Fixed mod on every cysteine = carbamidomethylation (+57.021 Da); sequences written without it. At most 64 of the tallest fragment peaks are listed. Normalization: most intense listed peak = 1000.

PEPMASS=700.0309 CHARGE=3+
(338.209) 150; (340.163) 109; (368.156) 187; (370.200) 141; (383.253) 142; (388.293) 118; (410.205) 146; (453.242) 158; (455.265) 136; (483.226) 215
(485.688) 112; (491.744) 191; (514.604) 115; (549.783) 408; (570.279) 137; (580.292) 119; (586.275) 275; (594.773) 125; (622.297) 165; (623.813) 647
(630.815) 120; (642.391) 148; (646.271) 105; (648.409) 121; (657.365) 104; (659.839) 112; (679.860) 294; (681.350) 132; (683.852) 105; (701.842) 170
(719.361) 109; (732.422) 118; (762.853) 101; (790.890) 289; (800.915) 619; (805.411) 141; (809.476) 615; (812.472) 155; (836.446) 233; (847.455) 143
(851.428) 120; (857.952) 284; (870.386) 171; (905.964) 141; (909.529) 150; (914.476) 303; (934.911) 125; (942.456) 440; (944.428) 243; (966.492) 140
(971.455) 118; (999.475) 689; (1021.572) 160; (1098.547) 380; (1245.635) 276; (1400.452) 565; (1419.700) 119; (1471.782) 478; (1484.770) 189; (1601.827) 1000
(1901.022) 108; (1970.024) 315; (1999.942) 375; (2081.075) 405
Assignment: GAAANLELIFVGPQHAGNYR (near certain, 99%)
Mods: none
Error: -2.2 ppm
Matched intensity: 33%
Species: Homo sapiens
Observed mass: 2097.071 Da
Termini: one end was not made by the enzyme
Residues whose order the peaks leave open: G1-A2, N5-L6, P13-H15, A16-R20
Ions assigned: 999.475: y9, 800.915: y14++, 1471.782: y13, 942.456: y8, 549.783: y10++, 1098.547: y10, 1970.024: y18, 914.476: y16++, 679.860: y12++, 1245.635: y11, 836.446: b9-NH3, 368.156: b5-NH3, 905.964: y16-NH3++, 580.292: y5

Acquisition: Sample organism: Homo sapiens. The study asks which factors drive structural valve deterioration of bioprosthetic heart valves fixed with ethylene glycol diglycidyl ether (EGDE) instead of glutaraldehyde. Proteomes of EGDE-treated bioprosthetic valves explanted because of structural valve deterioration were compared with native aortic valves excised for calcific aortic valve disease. Digest: trypsin. What were the spectra measured on? maXis.